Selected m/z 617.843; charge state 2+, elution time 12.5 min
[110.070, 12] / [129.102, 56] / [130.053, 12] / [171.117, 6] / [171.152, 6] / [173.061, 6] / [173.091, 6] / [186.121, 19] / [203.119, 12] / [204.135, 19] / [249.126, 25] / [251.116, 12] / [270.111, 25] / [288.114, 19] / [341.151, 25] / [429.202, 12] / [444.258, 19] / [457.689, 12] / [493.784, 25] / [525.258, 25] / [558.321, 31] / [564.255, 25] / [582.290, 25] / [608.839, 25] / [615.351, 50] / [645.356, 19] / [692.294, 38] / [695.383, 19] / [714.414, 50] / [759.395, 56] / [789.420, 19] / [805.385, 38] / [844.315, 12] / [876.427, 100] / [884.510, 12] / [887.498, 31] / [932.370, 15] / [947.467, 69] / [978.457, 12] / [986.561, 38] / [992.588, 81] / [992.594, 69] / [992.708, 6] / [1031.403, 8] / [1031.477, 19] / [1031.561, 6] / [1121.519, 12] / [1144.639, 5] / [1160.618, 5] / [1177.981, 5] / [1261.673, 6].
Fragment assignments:
645.356	y5
759.395	y6 +N
887.498	y7 +K
444.258	y7^2
986.561	y8 +V
493.784	y8^2
249.126	b2 +TF
947.467	b8
558.321	y9-18^2
608.839	precursor-18^2
Assignment: TFVKNDEIIR
Estimated probability: 0.99
Chemical formula: C55H91N15O17 | Backbone bonds with an ion: 5 of 9 | Observed mass: 1233.671 Da | Residues whose order the peaks leave open: T1-F2, D6-I8, I9-R10

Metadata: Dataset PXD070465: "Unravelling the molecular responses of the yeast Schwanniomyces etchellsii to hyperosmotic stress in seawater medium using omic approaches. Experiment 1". The sample: organism: Schwanniomyces etchellsii; strain: CECT 11406; material: yeast cells. Enzymatic digestion was performed using trypsin. Run on TripleTOF 6600+.